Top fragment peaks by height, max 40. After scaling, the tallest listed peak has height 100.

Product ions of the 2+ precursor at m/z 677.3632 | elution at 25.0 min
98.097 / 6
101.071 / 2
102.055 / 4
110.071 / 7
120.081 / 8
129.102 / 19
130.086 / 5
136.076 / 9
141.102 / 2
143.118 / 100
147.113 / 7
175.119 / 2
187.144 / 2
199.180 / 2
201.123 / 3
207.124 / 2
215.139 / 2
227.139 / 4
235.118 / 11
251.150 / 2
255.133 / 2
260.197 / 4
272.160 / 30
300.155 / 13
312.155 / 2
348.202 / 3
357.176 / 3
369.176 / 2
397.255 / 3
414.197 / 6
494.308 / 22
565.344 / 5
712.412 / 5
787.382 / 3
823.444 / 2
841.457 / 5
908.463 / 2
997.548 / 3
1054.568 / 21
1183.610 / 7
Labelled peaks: {"102.055": "immonium E", "110.071": "immonium H", "120.081": "immonium F", "129.102": "y1-H2O", "130.086": "y1-NH3", "143.118": "a1", "147.113": "y1", "207.124": "internal PH-CO", "235.118": "internal PH", "251.150": "internal HI", "260.197": "y2", "272.160": "a2", "300.155": "b2", "348.202": "internal PHI", "357.176": "b3", "397.255": "y3", "414.197": "b4", "494.308": "y4", "565.344": "y5", "712.412": "y6", "823.444": "y7-H2O", "841.457": "y7", "997.548": "y9", "1054.568": "y10", "1183.610": "y11"}
Best match: (cam)-LEGGVEFAPHIK (confidence 90%)
Mods: carbamidomethylation on the N-terminus
Chemical formula: C62H96N16O18
Precursor error: +2.2 ppm
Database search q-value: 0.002
From protein: 3-methyl-2-oxobutanoate hydroxymethyltransferase (panB, C7GCJ1)
Residues: 116-127
Protein's organism: Roseburia intestinalis
Residues whose order the peaks leave open: none

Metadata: Taxonomy: Roseburia intestinalis L1-82. Conditions of this sample: strain: L1-82; genome: PRJNA30005; medium: YCFA with 0.5% glucose; time: mid-exponential phase. Cleavage enzyme: trypsin. The mass spectrometer used was Q Exactive, with HCD as the fragmentation method.